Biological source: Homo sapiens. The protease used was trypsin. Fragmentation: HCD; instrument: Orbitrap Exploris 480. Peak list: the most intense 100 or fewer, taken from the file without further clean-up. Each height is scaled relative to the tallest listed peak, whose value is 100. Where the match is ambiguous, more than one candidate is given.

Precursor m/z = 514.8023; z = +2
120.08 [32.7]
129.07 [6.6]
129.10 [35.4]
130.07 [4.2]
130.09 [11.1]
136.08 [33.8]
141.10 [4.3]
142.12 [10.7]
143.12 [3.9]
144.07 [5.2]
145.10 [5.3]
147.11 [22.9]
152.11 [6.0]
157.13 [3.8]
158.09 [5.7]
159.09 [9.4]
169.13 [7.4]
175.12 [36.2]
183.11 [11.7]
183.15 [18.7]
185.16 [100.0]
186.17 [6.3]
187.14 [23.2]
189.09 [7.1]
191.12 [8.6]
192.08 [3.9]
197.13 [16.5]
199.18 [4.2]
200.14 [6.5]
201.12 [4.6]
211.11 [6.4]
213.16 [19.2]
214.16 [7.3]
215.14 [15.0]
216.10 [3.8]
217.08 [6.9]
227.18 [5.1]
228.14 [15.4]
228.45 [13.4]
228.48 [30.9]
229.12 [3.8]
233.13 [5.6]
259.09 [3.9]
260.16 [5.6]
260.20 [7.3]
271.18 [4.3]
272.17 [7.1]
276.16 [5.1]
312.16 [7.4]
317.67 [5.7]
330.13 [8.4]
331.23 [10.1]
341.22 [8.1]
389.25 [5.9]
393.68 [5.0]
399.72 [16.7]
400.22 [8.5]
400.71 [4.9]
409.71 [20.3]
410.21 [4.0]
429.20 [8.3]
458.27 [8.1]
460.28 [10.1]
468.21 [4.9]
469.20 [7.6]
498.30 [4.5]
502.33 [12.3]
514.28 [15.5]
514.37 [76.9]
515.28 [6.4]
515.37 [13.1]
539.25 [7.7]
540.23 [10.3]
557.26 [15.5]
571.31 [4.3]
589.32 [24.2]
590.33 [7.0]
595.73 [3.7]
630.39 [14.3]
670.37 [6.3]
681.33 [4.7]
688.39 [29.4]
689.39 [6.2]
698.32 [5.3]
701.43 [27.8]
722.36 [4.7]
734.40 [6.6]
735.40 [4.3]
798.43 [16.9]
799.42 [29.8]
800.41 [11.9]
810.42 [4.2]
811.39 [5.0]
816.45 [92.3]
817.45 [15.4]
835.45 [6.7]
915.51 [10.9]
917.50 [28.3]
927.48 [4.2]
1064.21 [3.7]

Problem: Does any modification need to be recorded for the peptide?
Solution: No reportable modification.

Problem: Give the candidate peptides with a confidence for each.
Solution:
1) LVQVEEAIK (99%)

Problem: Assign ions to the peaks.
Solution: 185.16 a2 | 816.45 y7 | 129.10 y1-18 | 799.42 y7-17 | 688.39 y6 | 589.32 y5 | 147.11 y1 | 213.16 b2 | 798.43 y7-18 | 399.72 y7-18^2+ | 817.45 y7 isotope | 130.09 y1-17 | 915.51 y8 | 460.28 y4 | 331.23 y3 | 330.13 int EEA | 429.20 int VEEA | 341.22 b3 | 260.20 y2 | 590.33 y5 isotope | 186.17 a2 isotope | 670.37 y6-18 | 689.39 y6 isotope | 571.31 y5-18
Looks chimeric with: LTDAQILTR, 2+, precursor 515.80. Ions: 175.12 y1 | 215.14 b2 | 276.16 y2 | 389.25 y3 | 502.33 y4 | 630.39 y5 | 701.43 y6 | 917.50 y8